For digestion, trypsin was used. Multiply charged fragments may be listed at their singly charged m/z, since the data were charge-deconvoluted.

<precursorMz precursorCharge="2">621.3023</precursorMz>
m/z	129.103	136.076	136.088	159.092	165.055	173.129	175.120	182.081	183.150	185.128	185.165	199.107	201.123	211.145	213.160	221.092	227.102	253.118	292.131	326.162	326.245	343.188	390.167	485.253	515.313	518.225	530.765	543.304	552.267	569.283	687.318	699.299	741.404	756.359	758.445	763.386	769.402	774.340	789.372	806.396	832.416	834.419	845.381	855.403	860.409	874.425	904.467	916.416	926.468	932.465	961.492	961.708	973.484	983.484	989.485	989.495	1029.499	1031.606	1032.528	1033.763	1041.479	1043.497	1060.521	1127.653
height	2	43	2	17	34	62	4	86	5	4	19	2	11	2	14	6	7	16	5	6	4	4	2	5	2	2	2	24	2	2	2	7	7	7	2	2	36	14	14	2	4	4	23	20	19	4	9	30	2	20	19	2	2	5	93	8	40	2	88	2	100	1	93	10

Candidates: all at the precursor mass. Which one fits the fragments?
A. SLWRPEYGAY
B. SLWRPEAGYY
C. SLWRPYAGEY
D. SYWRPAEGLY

Option: A; peptide: SLWRPEYGAY.

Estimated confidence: 99%
Fragment assignments:
- Imm-Y, 136.076
- Imm-W, 159.092
- a2, 173.129
- y1, 182.081
- int(PE-CO), 199.107
- b2, 201.123
- int(YG), 221.092
- int(PE), 227.102
- y2, 253.118
- y3-H2O, 292.131
- int(WR), 343.188
- int(PEY), 390.167
- a4, 515.313
- int(PEYGA), 518.225
- b9++, 530.765
- b4, 543.304
- int(WRPE), 569.283
- y6, 699.299
- a6, 741.404
- b6, 769.402
- y7, 855.403
- a7, 904.467
- b7, 932.465
- a8, 961.492
- b8, 989.485
- a9, 1032.528
- y8, 1041.479
- b9-NH3, 1043.497
- b9, 1060.521